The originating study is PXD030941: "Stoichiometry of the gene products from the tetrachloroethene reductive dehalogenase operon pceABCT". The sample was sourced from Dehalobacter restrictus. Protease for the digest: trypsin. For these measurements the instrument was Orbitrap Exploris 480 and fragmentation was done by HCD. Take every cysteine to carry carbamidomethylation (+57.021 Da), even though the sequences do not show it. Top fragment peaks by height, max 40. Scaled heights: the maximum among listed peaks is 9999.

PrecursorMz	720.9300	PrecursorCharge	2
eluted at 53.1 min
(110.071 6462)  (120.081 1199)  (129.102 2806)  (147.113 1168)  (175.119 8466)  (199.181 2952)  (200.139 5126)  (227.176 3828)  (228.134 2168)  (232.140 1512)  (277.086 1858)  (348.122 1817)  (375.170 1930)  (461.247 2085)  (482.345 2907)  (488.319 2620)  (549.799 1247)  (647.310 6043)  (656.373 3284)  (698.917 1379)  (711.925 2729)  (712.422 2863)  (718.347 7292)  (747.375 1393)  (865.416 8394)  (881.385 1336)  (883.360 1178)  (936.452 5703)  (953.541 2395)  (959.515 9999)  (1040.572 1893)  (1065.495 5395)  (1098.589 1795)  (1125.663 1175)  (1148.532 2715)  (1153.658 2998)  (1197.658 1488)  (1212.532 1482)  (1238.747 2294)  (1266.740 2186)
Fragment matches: y1 at 175.119; y4 at 488.319; y9 at 959.515; b2 at 227.176; b4 at 482.345; b9 at 953.541; b10 at 1040.572; b11 at 1153.658; b12 at 1266.740; y10-NH3 at 1098.589; y10-NH3^2+ at 549.799; y11-NH3 at 1197.658; a2 at 199.181; a11 at 1125.663; a12 at 1238.747; precursor-H2O^2+ at 711.925; precursor-NH3^2+ at 712.422
Top candidate: ILVRPSGTESLIR - 99%
Mods: none
Formula: C63H113N19O19
Error: -0.4 ppm
Intensity explained: 42%
Cleavages seen: 6 of 12
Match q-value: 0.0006
From protein: Phosphoglucosamine mutase (glmM, A0A857DJG1)
Protein positions: 405-417
Neutral mass: 1439.845 Da
Residues whose order the peaks leave open: V3-R4, P5-E9